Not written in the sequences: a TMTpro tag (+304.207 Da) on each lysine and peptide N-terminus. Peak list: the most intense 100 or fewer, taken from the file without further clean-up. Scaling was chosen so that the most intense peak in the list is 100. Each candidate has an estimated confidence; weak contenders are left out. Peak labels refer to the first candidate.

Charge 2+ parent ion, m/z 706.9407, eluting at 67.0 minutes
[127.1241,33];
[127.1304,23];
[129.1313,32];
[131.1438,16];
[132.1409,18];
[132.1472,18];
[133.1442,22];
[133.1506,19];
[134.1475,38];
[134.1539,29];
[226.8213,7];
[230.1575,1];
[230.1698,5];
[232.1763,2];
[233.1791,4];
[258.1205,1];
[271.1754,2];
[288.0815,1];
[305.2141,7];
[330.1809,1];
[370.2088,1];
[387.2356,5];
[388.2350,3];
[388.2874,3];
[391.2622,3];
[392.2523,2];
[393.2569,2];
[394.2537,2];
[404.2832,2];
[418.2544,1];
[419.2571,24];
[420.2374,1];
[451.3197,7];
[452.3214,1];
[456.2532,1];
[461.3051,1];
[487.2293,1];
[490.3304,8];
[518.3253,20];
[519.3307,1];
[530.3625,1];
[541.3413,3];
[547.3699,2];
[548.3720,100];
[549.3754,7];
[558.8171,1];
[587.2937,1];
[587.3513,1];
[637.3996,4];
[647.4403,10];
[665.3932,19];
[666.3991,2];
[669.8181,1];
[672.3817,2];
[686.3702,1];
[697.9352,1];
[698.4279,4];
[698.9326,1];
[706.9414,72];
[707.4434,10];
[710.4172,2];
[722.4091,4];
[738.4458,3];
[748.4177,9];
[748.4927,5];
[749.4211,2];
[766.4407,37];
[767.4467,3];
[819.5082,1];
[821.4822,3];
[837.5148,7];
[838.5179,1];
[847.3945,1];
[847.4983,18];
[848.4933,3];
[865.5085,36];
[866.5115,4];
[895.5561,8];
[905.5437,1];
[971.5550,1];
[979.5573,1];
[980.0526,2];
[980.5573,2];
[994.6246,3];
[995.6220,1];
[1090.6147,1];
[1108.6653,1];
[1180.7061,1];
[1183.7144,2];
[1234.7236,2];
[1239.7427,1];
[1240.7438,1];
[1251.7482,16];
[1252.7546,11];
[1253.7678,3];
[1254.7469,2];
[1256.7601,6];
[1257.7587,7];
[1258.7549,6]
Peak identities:
451.32 y1 +K
548.37 y2 +P
647.44 y3 +V
748.49 y4 +T
895.56 y5 +F
994.62 y6 +V
419.26 b1 +N
518.33 b2 +V
665.39 b3 +F
766.44 b4 +T
865.51 b5 +V
530.36 y2-18
847.50 b5-18
391.26 a1
490.33 a2
637.40 a3
738.45 a4
837.51 a5
697.94 prec-18^2+
698.43 prec-17^2+
706.94 prec^2+
305.21 intact tag
127.12 reporter ion
127.13 reporter ion
129.13 reporter ion
131.14 reporter ion
132.14 reporter ion
132.15 reporter ion
133.14 reporter ion
133.15 reporter ion
134.15 reporter ion
134.15 reporter ion
452.32 y1 isotope
519.33 b2 isotope
549.38 y2 isotope
666.40 b3 isotope
698.93 prec-17^2+ isotope
707.44 prec^2+ isotope
767.45 b4 isotope
838.52 a5 isotope
866.51 b5 isotope
995.62 y6 isotope
ID: NVFTVPK, probability 99%
PTMs: only the fixed ones; Molecular formula: C54[13C]14H111N11[15N]4O16; Monoisotopic mass: 1411.8684 Da; Precursor mass error: -1.1 ppm; Matched intensity: 82%; Backbone bonds with an ion: 6 of 6; Source protein: Translation initiation factor IF-2 (infB, Q6MMS6); Protein positions: 883-889; Organism: Bdellovibrio bacteriovorus; Measured neutral mass: 1411.867 Da

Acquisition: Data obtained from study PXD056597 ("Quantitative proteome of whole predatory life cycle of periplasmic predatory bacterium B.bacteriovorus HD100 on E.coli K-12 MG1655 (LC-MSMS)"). The sample derives from Bdellovibrio bacteriovorus HD100. Conditions of this sample: strain: HD100 and K-12 MG1655; material: cell pellet; genotype: wild type; medium: Ca/HEPES buffer. The sample was digested using trypsin. Mass spectrometer used: Orbitrap Fusion Lumos.